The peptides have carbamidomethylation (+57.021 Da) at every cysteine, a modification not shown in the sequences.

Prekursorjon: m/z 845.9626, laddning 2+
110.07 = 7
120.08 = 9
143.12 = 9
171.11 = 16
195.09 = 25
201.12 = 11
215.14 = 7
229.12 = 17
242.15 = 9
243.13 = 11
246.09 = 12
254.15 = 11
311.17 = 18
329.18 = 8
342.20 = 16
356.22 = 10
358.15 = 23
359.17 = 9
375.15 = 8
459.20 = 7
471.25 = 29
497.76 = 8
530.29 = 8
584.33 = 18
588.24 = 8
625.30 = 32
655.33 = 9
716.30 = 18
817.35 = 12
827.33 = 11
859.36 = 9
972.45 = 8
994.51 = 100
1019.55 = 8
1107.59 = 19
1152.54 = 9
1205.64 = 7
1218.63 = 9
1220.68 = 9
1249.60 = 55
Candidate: DLLELLPLEGASAHGR
Reliability: 0.90
Modified residues: none
Elemental formula: C74H123N21O24
Calculated mass: 1689.9050 Da
Bond coverage: 6 of 15
Observed mass: 1689.911 Da
Residues whose order the peaks leave open: D1-L2, P7-E9, G10-R16
Assignments:
655.33 → y(7)+
994.51 → y(10)+
497.76 → y(10)++
1107.59 → y(11)+
1220.68 → y(12)+
229.12 → b(2)+
342.20 → b(3)+
471.25 → b(4)+
584.33 → b(5)+
201.12 → a(2)+
356.22 → internal LLE
110.07 → immonium H
Looks chimeric with: AVASLPPEQMFELMK (2+), giving b(2)+ 171.11, b(3)+ 242.15, b(4)+ 329.18, y(9)+ 1152.54, y(10)+ 1249.60

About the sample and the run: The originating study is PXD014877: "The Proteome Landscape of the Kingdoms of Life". Conditions of this sample: organism: Gallus gallus; fraction: high-pH fraction 7. The peptides come from proteins digested with trypsin. Instrument: Q Exactive, HCD.